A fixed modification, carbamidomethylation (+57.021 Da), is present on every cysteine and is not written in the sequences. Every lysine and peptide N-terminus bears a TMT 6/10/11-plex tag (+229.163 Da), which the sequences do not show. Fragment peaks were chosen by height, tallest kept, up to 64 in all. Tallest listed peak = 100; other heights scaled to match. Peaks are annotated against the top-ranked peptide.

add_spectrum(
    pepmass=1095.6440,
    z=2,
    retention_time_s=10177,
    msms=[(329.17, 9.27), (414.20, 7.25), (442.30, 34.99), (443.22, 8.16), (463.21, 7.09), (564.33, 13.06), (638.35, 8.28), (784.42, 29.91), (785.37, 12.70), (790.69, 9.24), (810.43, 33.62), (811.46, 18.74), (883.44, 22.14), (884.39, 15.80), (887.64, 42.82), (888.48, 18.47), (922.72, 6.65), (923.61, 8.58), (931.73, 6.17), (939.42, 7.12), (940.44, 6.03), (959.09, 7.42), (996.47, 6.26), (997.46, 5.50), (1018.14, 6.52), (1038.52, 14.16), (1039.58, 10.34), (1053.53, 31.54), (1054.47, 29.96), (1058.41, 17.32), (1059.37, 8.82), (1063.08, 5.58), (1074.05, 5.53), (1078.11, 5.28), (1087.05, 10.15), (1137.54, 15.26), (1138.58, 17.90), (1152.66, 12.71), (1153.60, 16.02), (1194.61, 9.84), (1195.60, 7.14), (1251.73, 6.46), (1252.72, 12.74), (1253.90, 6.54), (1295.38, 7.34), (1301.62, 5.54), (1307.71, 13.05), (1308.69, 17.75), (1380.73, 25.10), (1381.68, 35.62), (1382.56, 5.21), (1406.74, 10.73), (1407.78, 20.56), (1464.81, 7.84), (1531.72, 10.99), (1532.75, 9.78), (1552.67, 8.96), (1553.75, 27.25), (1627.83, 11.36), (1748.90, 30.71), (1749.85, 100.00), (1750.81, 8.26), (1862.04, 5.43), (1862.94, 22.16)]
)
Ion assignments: 463.21 y2, 564.33 y3, 784.42 y5, 883.44 y6, 996.47 y7, 1053.53 y8, 1152.66 y9, 1251.73 y10, 1380.73 y11, 1552.67 y13, 1748.90 y15, 1862.04 y16, 931.73 y16^2+, 329.17 b1, 442.30 b2, 638.35 b4, 810.43 b6, 939.42 b7, 1038.52 b8, 1137.54 b9, 1194.61 b10, 1307.71 b11, 1406.74 b12, 414.20 a2, 443.22 b2 isotope, 785.37 y5 isotope, 811.46 b6 isotope, 884.39 y6 isotope, 1039.58 b8 isotope, 1195.60 b10 isotope
Shortlist:
- VLPVGDEVVGIVGYTSK (prob. 99%)
Elemental formula: C95[13C]8H170N20[15N]2O29 | Monoisotopic mass: 2189.2713 Da | Bond coverage: 12 of 16 | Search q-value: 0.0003 | Protein match: 5'-nucleotidase (NT5E, P21589) | Protein's organism: Homo sapiens | Measured neutral mass: 2189.273 Da

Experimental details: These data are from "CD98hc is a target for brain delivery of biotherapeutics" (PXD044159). The specimen is from Homo sapiens. The sample was digested using trypsin. Instrument and fragmentation method: Orbitrap Fusion, CID. Expect fragment mass errors of up to 0.5 m/z.